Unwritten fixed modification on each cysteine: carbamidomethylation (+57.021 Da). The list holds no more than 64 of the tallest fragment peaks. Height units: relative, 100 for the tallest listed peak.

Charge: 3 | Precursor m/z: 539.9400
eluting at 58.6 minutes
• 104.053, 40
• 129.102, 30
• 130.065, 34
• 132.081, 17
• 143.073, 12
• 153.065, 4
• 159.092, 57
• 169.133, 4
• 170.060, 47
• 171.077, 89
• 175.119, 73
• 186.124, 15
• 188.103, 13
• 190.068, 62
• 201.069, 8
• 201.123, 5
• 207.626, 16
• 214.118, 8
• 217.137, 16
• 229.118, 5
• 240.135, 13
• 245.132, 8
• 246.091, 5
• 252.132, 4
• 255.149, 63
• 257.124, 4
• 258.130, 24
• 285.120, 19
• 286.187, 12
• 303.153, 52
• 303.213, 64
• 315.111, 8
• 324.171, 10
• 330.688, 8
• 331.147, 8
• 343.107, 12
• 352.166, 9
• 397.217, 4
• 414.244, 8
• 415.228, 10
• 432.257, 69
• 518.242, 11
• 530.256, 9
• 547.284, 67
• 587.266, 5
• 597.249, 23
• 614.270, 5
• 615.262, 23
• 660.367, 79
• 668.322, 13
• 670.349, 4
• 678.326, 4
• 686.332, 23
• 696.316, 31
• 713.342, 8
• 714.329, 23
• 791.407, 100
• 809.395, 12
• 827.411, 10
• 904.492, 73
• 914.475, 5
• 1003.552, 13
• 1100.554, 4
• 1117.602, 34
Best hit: unknown
Measured neutral mass: 1616.798 Da

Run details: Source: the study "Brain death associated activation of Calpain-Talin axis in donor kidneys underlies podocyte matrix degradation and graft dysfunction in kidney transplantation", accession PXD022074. Source species: Homo sapiens. Enzyme: trypsin. MS/MS acquired on Q Exactive HF.